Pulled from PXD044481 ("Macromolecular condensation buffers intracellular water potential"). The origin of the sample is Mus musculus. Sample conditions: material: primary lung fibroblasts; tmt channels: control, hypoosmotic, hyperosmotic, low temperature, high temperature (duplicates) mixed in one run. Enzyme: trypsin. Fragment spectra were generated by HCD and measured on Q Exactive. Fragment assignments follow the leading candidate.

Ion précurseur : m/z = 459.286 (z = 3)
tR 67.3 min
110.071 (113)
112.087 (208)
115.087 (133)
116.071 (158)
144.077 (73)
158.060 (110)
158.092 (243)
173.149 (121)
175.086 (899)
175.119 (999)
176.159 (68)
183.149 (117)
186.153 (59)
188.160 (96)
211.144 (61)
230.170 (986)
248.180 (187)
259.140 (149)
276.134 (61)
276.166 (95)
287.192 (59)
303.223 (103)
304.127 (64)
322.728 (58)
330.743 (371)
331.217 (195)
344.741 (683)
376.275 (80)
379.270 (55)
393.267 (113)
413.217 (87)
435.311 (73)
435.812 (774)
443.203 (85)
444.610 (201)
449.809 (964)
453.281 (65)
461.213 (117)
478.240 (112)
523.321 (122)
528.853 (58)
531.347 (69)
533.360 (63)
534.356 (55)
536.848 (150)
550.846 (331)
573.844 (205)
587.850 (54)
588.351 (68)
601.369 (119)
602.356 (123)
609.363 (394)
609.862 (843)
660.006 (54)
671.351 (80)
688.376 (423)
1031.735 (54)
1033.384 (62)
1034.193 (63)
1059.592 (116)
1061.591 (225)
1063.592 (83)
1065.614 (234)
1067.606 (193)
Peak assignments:
m/z 112.087: immonium R-NH3
m/z 158.092: y1-NH3
m/z 175.119: y1
m/z 230.170: whole tag
m/z 259.140: y2-NH3
m/z 276.166: y2
m/z 303.223: a1
m/z 331.217: b1
m/z 344.741: b2^2
m/z 393.267: b3^2
m/z 413.217: int(PIW(ox))
m/z 449.809: b4^2
m/z 453.281: prec-H2O^3
m/z 461.213: y3-NH3
m/z 478.240: y3
m/z 523.321: y6^2
m/z 550.846: b5^2
m/z 601.369: b6^2
m/z 671.351: y5-NH3
m/z 688.376: y5
Candidate: (tmt)-TK(tmt)PIW(ox)TR (highly likely, 90%)
Molecular formula: C58[13C]8H108N14[15N]2O15
Share of listed intensity explained: 46%
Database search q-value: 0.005
Measured neutral mass: 1374.836 Da
Order not fixed by the main ion series: none